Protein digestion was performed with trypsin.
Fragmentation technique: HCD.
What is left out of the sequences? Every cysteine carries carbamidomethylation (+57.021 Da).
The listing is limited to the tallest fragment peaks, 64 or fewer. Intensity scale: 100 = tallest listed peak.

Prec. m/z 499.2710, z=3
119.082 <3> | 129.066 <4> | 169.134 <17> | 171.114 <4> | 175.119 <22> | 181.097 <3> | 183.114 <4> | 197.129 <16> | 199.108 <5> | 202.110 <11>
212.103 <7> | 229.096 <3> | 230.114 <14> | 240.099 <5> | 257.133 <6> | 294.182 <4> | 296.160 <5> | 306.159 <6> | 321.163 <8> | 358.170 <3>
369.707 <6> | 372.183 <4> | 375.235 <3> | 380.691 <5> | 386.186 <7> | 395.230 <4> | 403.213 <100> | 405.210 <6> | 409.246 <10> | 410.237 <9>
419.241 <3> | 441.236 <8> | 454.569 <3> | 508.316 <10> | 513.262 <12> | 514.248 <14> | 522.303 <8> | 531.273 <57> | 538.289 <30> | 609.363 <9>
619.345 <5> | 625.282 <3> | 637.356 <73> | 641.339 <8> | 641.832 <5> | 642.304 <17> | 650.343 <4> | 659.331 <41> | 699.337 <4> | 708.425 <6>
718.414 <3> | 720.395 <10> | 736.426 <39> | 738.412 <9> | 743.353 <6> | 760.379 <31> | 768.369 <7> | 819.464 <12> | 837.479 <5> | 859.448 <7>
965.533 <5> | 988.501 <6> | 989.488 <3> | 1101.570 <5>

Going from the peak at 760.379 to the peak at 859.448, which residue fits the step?
The step is 99.069; valine (V) has residue mass 99.068 and matches it.

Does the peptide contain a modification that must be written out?
Modifications to report: none.

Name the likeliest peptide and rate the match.
VPPTLEVTQQPMR
Reliability: 0.95

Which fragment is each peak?
169.134: a2, 171.114: int PT-CO, 175.119: y1, 181.097: int PT-H2O, 197.129: b2, 199.108: int PT, 202.110: y3++, 212.103: int TQ-H2O, 230.114: int TQ, 294.182: b3, 296.160: int PPT, 306.159: y2, 358.170: int TQQ, 372.183: y6-NH3++, 380.691: y6++, 386.186: y3-NH3, 395.230: b4, 403.213: y3, 409.246: int PPTL, 441.236: int PTLE, 508.316: b5, 513.262: y4-H2O, 514.248: y4-NH3, 531.273: y4, 538.289: int PPTLE, 609.363: a6, 619.345: b6-H2O, 637.356: b6, 641.339: y11-H2O++, 641.832: y11-NH3++, 642.304: y5-NH3, 650.343: y11++, 659.331: y5, 718.414: b7-H2O, 736.426: b7, 743.353: y6-NH3, 760.379: y6, 819.464: b8-H2O, 837.479: b8, 859.448: y7, 965.533: b9, 1101.570: y9